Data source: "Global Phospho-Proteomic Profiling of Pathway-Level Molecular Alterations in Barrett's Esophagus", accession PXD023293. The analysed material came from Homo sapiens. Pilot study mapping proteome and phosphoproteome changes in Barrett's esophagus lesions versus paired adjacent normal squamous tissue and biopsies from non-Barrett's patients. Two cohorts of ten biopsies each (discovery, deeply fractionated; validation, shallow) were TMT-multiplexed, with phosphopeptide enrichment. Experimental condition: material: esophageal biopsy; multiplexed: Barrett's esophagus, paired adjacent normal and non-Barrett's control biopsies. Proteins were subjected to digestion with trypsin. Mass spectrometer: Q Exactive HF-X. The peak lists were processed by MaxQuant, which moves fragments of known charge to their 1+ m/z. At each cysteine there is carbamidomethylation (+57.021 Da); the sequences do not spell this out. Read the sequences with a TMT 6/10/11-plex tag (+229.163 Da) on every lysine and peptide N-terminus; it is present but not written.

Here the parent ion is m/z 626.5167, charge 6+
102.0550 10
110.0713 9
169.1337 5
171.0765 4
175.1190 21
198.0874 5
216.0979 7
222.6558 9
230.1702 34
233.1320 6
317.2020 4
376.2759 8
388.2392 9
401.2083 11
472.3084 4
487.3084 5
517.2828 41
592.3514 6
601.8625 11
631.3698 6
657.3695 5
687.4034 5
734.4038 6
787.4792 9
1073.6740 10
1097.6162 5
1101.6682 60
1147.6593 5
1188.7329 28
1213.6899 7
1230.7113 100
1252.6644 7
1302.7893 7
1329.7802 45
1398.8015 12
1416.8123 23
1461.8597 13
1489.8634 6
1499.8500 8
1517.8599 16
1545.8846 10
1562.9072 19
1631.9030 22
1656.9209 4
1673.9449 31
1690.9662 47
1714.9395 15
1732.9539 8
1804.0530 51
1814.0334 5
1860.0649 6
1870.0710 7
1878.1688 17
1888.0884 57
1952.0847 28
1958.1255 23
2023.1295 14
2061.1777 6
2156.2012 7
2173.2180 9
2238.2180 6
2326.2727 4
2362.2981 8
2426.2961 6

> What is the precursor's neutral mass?
From (m/z − 1.00728) × 6 we get 3753.057 Da.

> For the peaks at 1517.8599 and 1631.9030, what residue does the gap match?
Spacing 114.0431 -> asparagine (N), residue mass 114.0429.

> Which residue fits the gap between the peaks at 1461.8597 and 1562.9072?
The distance between the peaks is 101.0475, which fits the residue mass of threonine (T), 101.0477.

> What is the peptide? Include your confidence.
#1 SAELNKEVSTNTAM[Oxidation]IQTSKTEITELRR - 0.99

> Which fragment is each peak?
102.0550  Imm-E
175.1190  y(1)+
198.0874  internal TN-H2O
216.0979  internal TN
222.6558  y(3)++
230.1702  cleaved tag
317.2020  b(1)+
388.2392  b(2)+
472.3084  internal NK
487.3084  internal KE
517.2828  b(3)+
657.3695  y(5)-NH3+
787.4792  y(6)+
1073.6740  a(6)+
1101.6682  b(6)+
1213.6899  b(7)-NH3+
1230.7113  b(7)+
1329.7802  b(8)+
1398.8015  b(9)-H2O+
1416.8123  b(9)+
1461.8597  y(10)+
1489.8634  a(10)+
1499.8500  b(10)-H2O+
1517.8599  b(10)+
1545.8846  y(11)-NH3+
1562.9072  y(11)+
1631.9030  b(11)+
1673.9449  y(12)-NH3+
1690.9662  y(12)+
1714.9395  b(12)-H2O+
1732.9539  b(12)+
1804.0530  y(13)+
1958.1255  y(15)-CH4SO+
2173.2180  y(17)-CH4SO+

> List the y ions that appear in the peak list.
y1, y3, y6, y10, y11, y12 and y13.

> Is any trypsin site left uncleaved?
The number of missed sites is 3: after K6, K19 and R26.

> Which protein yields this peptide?
Keratin, type I cytoskeletal 13 (KRT13, P13646), residues 300 to 326.